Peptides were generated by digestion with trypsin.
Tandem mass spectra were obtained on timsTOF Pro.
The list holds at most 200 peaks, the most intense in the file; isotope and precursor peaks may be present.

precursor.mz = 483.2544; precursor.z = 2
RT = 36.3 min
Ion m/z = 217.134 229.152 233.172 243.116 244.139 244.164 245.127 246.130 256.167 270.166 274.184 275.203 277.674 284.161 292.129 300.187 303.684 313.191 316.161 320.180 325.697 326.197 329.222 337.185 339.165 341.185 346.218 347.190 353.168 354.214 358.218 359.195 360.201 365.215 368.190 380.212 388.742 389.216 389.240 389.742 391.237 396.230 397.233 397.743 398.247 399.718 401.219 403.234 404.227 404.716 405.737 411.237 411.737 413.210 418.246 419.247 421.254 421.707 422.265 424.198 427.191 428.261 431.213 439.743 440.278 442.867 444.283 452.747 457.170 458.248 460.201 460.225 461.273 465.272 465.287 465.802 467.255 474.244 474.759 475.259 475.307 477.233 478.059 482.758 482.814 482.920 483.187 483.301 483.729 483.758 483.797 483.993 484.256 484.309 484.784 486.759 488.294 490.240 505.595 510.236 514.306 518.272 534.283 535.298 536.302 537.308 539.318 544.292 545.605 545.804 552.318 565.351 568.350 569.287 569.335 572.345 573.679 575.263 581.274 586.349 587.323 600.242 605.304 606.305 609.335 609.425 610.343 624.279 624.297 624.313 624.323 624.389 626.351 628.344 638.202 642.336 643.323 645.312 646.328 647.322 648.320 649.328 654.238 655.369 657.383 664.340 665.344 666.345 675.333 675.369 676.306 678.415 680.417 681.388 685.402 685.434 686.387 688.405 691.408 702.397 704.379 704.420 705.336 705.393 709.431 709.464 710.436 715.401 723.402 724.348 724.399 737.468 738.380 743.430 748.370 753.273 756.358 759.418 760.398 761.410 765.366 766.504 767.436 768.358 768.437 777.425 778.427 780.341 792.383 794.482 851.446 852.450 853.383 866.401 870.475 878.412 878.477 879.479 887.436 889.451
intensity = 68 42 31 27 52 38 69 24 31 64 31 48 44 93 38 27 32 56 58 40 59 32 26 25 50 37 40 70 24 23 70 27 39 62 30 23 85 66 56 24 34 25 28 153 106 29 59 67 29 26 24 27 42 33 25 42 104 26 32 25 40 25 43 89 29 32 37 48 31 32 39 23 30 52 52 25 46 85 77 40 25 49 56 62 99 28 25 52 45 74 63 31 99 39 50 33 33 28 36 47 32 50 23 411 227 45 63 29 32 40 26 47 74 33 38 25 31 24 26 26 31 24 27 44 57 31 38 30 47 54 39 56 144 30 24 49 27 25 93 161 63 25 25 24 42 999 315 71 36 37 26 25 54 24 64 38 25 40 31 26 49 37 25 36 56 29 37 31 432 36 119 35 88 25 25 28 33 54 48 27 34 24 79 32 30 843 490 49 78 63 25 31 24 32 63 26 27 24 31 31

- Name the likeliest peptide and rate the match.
  STLENFVR - 99%

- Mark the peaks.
  274.184	y2 +VR
421.254	y3 +F
535.298	y4 +N
664.340	y5 +E
777.425	y6 +L
389.216	y6++
878.477	y7 +T
439.743	y7++
431.213	b4
404.227	y3-NH3
518.272	y4-NH3
646.328	y5-H2O
759.418	y6-H2O
760.398	y6-NH3
380.212	y6-H2O++
284.161	b3-H2O
536.302	y4 M+1
537.308	y4 M+2
665.344	y5 M+1
666.345	y5 M+2
778.427	y6 M+1
879.479	y7 M+1

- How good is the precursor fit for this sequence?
  That is an error of -3.7 ppm, since the calculated m/z is 483.2562.

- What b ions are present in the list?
  b4.

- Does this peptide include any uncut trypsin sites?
  It has none.

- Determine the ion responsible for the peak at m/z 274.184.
  It is y2 at m/z 274.184: the last 2 residues (VR), charge 1+.